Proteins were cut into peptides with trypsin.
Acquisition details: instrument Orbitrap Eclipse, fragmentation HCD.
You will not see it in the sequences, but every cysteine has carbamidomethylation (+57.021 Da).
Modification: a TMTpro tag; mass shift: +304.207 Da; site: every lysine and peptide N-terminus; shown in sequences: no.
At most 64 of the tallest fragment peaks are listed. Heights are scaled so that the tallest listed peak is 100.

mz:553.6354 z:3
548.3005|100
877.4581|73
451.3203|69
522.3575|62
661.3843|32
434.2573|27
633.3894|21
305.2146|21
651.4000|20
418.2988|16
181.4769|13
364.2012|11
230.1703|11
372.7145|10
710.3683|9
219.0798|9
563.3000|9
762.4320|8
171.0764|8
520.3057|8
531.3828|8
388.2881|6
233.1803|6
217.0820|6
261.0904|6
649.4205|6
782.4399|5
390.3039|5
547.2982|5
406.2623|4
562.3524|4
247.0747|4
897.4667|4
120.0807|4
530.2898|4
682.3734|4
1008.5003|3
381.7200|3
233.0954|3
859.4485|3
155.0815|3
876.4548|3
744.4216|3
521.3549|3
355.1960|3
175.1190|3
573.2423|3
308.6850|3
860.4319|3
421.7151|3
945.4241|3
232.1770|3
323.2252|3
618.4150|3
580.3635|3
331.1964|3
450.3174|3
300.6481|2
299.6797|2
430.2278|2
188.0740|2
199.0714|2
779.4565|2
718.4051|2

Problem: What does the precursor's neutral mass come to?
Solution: 1657.884 Da; that is (m/z − 1.00728) times 3.

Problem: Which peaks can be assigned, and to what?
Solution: 451.3203 y1 +K; 522.3575 y2 +A; 651.4000 y3 +E; 782.4399 y4 +M; 897.4667 y5 +D; 434.2573 b1 +E; 548.3005 b2 +N; 661.3843 b3 +L; 762.4320 b4 +T; 877.4581 b5 +D; 1008.5003 b6 +M; 547.2982 y7-H2O²⁺; 530.2898 b2-H2O; 744.4216 b4-H2O; 859.4485 b5-H2O; 860.4319 b5-NH3; 406.2623 a1; 520.3057 a2; 633.3894 a3; 199.0714 internal TD-H2O; 217.0820 internal TD; 219.0798 internal DM-CO; 233.0954 internal ME-CO; 247.0747 internal DM; 261.0904 internal ME; 305.2146 intact tag

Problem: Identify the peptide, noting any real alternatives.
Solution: ENLTDMEAK
ID confidence: very strong